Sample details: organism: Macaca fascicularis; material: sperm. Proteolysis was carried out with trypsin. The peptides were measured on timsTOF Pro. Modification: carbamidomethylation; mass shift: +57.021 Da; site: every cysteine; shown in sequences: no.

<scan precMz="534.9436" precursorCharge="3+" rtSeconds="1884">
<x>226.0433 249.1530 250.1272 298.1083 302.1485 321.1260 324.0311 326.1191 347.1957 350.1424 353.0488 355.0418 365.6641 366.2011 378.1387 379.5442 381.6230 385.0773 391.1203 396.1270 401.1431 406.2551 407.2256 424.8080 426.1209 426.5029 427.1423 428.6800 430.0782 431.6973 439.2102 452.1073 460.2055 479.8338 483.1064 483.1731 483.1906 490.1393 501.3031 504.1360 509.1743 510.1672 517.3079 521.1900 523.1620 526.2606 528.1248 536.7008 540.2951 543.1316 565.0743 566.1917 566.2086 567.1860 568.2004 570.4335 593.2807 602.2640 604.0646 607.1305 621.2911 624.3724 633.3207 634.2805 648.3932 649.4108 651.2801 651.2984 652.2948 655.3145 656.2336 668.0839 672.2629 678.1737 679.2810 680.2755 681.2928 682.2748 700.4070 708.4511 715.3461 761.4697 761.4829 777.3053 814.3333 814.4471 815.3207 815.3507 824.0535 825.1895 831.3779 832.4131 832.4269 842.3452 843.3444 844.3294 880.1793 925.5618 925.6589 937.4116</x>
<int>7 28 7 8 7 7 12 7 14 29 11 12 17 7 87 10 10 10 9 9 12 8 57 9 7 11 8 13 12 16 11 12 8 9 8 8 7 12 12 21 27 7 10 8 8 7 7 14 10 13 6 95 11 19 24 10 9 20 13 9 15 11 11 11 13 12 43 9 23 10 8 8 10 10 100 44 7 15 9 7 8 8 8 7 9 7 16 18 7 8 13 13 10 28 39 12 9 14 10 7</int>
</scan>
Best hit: (pyro)-EEHMGIYILKPYK
Assignment confidence: 0.55
Observed mass: 1601.809 Da
Marked peaks:
- 302.1485: internal MGI
- 350.1424: a3
- 378.1387: b3
- 407.2256: y3
- 439.2102: internal HMGI
- 509.1743: b4
- 517.3079: y4-H2O
- 566.1917: b5
- 648.3932: y5
- 679.2810: b6
- 761.4829: y6
- 842.3452: b7
- 937.4116: b8-H2O